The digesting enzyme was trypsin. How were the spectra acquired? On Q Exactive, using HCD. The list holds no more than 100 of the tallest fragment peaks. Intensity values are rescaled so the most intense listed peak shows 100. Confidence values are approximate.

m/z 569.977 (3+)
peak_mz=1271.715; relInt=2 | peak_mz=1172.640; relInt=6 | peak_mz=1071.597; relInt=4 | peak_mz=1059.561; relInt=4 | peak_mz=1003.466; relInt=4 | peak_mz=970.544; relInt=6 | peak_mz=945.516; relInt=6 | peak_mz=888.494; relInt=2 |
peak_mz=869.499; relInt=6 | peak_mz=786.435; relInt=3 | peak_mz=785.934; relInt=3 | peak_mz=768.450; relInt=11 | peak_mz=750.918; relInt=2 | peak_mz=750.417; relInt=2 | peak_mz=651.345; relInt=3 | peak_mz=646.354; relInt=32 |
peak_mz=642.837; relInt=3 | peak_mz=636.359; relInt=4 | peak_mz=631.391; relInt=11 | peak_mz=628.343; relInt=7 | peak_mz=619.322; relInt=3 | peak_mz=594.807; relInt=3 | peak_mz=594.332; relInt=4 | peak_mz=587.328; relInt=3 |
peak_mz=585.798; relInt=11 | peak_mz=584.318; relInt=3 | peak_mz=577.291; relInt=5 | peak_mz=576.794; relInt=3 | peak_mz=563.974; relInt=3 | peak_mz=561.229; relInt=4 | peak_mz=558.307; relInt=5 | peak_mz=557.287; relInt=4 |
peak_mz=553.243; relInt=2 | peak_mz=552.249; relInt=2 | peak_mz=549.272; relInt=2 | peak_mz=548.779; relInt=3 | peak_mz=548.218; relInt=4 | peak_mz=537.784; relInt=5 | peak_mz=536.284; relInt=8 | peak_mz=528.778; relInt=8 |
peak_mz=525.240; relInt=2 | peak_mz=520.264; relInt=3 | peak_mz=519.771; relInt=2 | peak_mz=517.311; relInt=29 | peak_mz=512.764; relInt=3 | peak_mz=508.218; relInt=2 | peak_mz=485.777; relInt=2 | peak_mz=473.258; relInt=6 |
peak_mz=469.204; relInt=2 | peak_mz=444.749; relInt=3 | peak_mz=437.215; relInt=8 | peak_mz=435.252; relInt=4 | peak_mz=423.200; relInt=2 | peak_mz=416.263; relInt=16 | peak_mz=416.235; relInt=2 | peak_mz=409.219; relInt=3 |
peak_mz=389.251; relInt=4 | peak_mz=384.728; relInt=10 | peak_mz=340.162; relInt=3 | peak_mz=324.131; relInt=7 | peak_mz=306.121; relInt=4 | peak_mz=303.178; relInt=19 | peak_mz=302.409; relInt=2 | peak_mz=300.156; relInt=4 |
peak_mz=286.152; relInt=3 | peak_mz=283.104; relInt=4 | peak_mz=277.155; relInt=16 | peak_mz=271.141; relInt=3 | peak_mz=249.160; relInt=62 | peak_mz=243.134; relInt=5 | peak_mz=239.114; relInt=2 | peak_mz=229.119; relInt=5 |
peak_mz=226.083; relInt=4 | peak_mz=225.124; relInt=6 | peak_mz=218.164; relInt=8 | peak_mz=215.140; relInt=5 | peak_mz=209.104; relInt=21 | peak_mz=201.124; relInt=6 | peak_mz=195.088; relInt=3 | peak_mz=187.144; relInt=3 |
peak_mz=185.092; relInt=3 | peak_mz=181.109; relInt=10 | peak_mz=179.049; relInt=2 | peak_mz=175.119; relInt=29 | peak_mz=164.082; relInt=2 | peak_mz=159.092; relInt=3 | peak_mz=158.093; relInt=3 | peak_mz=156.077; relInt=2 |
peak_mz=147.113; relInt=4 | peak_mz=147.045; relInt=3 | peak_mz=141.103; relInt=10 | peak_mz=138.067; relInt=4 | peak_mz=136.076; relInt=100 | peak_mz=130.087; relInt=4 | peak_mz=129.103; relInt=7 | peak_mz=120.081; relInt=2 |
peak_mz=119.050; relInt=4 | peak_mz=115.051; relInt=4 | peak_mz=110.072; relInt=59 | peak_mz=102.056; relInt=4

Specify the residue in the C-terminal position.
R = arginine.

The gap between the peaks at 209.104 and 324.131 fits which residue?
The gap equals 115.027 and corresponds to aspartate (D), which has a residue mass of 115.027.

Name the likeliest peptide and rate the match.
HADIVTTTTHK[GG]TLR
ID confidence: 99%
Alternative assignments: -

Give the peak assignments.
[(175.119, "y1 +R"), (389.251, "y3 +TL"), (631.391, "y4 +K[GG]"), (768.450, "y5 +H"), (384.728, "y5++"), (869.499, "y6 +T"), (435.252, "y6++"), (970.544, "y7 +T"), (485.777, "y7++"), (1071.597, "y8 +T"), (1172.640, "y9 +T"), (1271.715, "y10 +V"), (636.359, "y10++"), (750.417, "y12++ +DI"), (785.934, "y13++ +A"), (209.104, "b2 +HA"), (324.131, "b3 +D"), (437.215, "b4 +I"), (536.284, "b5 +V"), (158.093, "y1-NH3"), (306.121, "b3-H2O"), (619.322, "b6-H2O"), (181.109, "a2"), (409.219, "a4"), (563.974, "prec-H2O+++"), (300.156, "internal ADI"), (340.162, "internal TTH"), (110.072, "imm(H)"), (750.918, "y12++ 13C"), (786.435, "y13++ 13C")]

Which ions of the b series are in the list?
b2, b3, b4 and b5.